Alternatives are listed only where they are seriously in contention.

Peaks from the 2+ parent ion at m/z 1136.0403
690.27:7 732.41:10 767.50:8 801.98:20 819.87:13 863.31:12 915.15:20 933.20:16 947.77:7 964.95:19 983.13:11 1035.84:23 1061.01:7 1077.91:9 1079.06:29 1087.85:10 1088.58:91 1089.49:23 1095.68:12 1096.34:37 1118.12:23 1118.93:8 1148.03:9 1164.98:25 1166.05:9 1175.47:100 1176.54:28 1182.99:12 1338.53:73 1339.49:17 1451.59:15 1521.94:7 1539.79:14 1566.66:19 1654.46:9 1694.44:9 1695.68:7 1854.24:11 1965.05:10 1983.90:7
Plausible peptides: {"ISFNDQDIYSPQMDTVELR": "almost certain"}
Formula: C98H151N25O35S
Explained intensity: 60%
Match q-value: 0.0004
From protein: Phosphate ABC transporter ATP-binding protein (PhoT family) (C8U37_106144, A0A2T5IMF9)
Order not fixed by the main ion series: I1-S2, F3-Q6, P11-Q12, T15-E17, L18-R19
Fragment matches: 732.41 y6, 863.31 y7, 1088.58 y9, 1175.47 y10, 1338.53 y11, 1451.59 y12, 1566.66 y13, 1035.84 y17^2, 933.20 b8, 1096.34 b9, 1654.46 b14, 1983.90 b17, 1089.49 y9 M+1, 1176.54 y10 M+1, 1339.49 y11 M+1

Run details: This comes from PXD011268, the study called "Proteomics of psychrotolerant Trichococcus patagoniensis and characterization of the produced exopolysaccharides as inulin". Material from Trichococcus patagoniensis was analysed. Sample details: strain: DSM 18806T; material: cells; treatment: growth at 30 °C; extract: French press lysate, in-gel tryptic digest; fraction: gel slice c. Proteins were cut into peptides with trypsin. Mass spectrometer LTQ Orbitrap, fragmentation CID. Fragments were measured at unit resolution, so match them within 0.5 m/z.